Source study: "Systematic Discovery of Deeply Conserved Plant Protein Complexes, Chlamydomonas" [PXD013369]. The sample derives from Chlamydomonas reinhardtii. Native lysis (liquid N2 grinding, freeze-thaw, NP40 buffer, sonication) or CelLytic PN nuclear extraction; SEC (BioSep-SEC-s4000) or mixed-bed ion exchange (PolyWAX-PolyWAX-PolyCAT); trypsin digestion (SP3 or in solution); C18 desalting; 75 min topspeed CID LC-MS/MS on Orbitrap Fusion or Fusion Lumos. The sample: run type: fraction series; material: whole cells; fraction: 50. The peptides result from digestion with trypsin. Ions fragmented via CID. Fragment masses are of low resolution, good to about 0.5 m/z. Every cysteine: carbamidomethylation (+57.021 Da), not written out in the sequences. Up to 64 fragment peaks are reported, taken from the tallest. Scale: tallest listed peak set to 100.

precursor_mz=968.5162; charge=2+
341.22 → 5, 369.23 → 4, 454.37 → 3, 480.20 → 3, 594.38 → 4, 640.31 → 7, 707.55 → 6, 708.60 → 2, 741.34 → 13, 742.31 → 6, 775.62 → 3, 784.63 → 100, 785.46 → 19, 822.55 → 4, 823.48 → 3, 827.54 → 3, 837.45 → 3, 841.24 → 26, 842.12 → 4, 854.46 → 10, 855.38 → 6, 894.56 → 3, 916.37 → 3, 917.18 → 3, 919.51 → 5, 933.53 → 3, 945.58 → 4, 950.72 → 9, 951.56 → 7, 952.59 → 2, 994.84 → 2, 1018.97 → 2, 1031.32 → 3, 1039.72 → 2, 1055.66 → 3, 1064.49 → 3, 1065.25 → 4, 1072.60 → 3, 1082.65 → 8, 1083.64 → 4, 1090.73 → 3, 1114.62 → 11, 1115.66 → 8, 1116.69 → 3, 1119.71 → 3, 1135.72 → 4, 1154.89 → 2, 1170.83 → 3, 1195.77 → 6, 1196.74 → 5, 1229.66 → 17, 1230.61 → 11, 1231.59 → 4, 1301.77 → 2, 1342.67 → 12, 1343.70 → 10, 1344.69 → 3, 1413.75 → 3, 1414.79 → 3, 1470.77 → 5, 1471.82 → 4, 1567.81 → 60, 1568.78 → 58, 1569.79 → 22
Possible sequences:
* VGVLPGAIDFLLTCGFEK (high, 99%)
Formula: C90H142N20O25S
Calculated monoisotopic mass: 1935.0176 Da
Mass error: +0.1 ppm
Share of listed intensity explained: 73%
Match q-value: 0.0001
Protein: UBA domain-containing protein (CHLRE_01g030550v5, A0A2K3E6Q3)
Protein positions: 406-423
Protein's organism: Chlamydomonas reinhardtii
Order not shown by the fragments: V1-V3, F10-L11, G15-K18
Assignments:
a4 341.22
b4 369.23
y4 480.20
b7 594.38
y5 640.31
y6 741.34
y6 iso1 742.31
y14++ 784.63
b9 822.55
y7-NH3 837.45
y15++ 841.24
y7 854.46
y7 iso1 855.38
b11 1082.65
b11 iso1 1083.64
y9 1114.62
y9 iso1 1115.66
b12 1195.77
b12 iso1 1196.74
y10 1229.66
y10 iso1 1230.61
y11 1342.67
y11 iso1 1343.70
y12 1413.75
y12 iso1 1414.79
y13 1470.77
y13 iso1 1471.82
y14 1567.81
y14 iso1 1568.78